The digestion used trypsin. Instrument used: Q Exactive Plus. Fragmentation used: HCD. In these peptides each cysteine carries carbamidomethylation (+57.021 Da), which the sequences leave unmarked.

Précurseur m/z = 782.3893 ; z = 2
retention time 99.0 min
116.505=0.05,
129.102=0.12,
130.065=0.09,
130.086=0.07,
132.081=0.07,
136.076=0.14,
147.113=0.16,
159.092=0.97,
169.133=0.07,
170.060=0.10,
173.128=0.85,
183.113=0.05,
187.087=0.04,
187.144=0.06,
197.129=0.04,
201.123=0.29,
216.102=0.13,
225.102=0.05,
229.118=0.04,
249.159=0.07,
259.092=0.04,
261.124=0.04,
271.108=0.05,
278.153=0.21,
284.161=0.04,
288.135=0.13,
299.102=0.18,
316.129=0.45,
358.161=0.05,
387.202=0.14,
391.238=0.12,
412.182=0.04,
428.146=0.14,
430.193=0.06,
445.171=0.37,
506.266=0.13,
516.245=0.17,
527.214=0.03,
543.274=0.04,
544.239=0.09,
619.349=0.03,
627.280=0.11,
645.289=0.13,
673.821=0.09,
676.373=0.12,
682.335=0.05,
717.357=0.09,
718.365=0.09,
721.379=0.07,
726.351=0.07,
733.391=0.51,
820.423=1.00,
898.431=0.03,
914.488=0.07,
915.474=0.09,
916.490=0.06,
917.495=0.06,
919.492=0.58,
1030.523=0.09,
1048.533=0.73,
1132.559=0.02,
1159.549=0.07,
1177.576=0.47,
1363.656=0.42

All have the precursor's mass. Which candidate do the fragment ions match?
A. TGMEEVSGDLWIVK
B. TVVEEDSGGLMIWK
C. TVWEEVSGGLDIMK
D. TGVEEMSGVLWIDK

Answer: C (TVWEEVSGGLDIMK). b and y ions matched to peaks: 2 for A, 4 for B, 17 for C and 4 for D.

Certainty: confident
Peak labels: 820.423 = y8; 159.092 = W immonium; 173.128 = a2; 1048.533 = y10; 919.492 = y9; 733.391 = y7; 1177.576 = y11; 316.129 = int WE; 1363.656 = y12; 445.171 = int WEE; 201.123 = b2; 278.153 = y2; 516.245 = b4; 147.113 = y1; 387.202 = b3; 506.266 = y4; 288.135 = int WE-CO; 645.289 = b5; 391.238 = y3; 129.102 = y1-H2O; 676.373 = y6; 627.280 = b5-H2O; 673.821 = y12-NH3²⁺; 1030.523 = y10-H2O; 544.239 = int VWEE; 726.351 = b6-H2O; 130.086 = y1-NH3; 183.113 = b2-H2O; 682.335 = y12²⁺; 358.161 = int EEV; 261.124 = y2-NH3; 259.092 = int EE; 229.118 = int EV; 619.349 = y5